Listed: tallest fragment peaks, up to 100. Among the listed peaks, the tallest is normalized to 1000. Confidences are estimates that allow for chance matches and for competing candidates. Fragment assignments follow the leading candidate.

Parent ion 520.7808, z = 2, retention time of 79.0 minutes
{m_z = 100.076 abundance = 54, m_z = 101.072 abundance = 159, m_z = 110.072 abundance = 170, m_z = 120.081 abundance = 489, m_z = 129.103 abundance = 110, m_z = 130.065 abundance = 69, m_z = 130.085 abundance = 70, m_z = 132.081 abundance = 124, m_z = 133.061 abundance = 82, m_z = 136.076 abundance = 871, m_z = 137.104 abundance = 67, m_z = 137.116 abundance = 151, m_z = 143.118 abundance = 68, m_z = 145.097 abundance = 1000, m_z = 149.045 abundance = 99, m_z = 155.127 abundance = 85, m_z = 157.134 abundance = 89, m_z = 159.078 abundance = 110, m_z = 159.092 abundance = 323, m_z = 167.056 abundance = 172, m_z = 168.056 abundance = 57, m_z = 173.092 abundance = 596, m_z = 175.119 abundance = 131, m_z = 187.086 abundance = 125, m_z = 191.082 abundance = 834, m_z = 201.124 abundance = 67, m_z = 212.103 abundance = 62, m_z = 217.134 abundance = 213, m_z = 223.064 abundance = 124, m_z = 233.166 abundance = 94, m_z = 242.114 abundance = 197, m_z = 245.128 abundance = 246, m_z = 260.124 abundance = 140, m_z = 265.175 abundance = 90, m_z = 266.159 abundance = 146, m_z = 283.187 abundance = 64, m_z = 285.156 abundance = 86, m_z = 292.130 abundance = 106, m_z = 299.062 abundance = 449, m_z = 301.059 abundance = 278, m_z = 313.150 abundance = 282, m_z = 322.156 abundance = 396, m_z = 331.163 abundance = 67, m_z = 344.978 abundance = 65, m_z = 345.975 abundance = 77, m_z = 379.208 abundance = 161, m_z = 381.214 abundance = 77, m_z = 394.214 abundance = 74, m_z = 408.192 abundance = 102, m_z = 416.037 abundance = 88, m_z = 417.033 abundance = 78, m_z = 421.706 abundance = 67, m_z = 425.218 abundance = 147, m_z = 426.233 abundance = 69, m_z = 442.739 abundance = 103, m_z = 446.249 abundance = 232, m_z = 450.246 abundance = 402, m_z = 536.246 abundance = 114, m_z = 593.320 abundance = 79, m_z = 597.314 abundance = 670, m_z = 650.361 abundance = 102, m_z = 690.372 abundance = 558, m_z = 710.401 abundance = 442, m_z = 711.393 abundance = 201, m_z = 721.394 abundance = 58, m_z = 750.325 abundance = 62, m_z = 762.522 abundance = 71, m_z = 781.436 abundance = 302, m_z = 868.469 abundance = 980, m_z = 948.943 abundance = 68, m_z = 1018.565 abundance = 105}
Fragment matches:
y1 +R	175.119
y3 +GF	379.208
y4 +A	450.246
y5 +F	597.314
y6 +L	710.401
y7 +A	781.436
y8 +S	868.469
b2 +TA	173.092
b3 +S	260.124
b4 +A	331.163
b3-H2O	242.114
b4-H2O	313.150
b5-H2O	426.233
a2	145.097
int(AS)	159.078
Imm-F	120.081
Leading candidate: TASALFAGFR
Match probability: 99%
Other contenders: -
Modifications: none
Share of listed intensity explained: 41%
Bonds covered: 7 of 9
From protein: WD repeat-containing protein 36 (WDR36, Q8NI36)
Residues: 9-18
Organism: Homo sapiens
Order not shown by the fragments: T1-A2, G8-F9

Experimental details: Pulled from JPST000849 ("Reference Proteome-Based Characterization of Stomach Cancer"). The sample originates from Homo sapiens. Conditions of this sample: strain: SNU-1; material: cells; health: stomach cancer; fraction: fraction 7. The protease used was trypsin. The peptide ions were fragmented by HCD; the mass spectrometer was Q Exactive.